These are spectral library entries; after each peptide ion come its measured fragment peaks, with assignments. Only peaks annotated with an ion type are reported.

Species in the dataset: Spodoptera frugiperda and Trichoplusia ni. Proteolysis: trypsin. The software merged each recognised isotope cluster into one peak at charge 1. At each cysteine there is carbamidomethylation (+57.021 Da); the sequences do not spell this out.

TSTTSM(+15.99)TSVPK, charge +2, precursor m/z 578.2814
244.166 [1000] y2+,
765.382 [419] y7+,
967.482 [401] y9+,
161.092 [397] a2+,
866.426 [320] y8+,
189.087 [290] b2+,
272.125 [165] b3-H2O+,
171.077 [124] b2-H2O+,
678.348 [113] y6+,
129.102 [112] y1-H2O+,
147.112 [96] y1+,
531.312 [90] y5+
Est. probability: 99%

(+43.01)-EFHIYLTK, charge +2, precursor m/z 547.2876
248.161 [1000] y2+,
147.113 [209] y1+,
637.398 [204] y5+,
230.151 [186] y2-H2O+,
361.247 [163] y3+,
129.102 [142] y1-H2O+,
570.275 [141] b4+,
387.734 [130] y6++,
173.056 [128] b1+,
774.453 [126] y6+,
733.333 [124] b5+,
120.081 [72] imm(F),
457.187 [68] b3+,
524.313 [62] y4+,
921.521 [48] y7+,
130.086 [39] y1-NH3+
Est. probability: 90%